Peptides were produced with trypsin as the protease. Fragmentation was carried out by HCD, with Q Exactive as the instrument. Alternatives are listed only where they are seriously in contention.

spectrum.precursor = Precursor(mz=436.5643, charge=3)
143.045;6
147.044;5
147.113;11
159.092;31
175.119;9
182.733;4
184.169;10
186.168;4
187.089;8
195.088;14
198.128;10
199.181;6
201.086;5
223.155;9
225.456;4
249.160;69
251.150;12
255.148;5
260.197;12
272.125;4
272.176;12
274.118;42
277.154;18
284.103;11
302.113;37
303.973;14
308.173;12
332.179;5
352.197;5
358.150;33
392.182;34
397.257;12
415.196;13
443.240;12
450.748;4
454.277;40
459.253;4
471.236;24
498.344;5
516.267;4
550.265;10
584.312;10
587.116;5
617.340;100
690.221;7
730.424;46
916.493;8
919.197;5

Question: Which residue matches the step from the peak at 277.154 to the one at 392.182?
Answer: Gap of 115.028 observed, consistent with residue mass 115.027 for aspartate (D).

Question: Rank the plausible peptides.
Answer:
* YLDWIYGHIK [99%]

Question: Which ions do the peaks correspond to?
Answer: 147.113: y1 | 260.197: y2 | 397.257: y3 | 454.277: y4 | 617.340: y5 | 730.424: y6 | 516.267: y8++ | 277.154: b2 | 392.182: b3 | 249.160: a2 | 195.088: int GH | 223.155: int HI-CO | 251.150: int HI | 274.118: int DW-CO | 302.113: int DW | 308.173: int GHI | 358.150: int YGH | 415.196: int LDW | 471.236: int IYGH | 159.092: imm(W)

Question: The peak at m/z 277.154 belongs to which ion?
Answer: Assignment for m/z 277.154: b2, i.e. the first 2 residues (YL), charge 1+.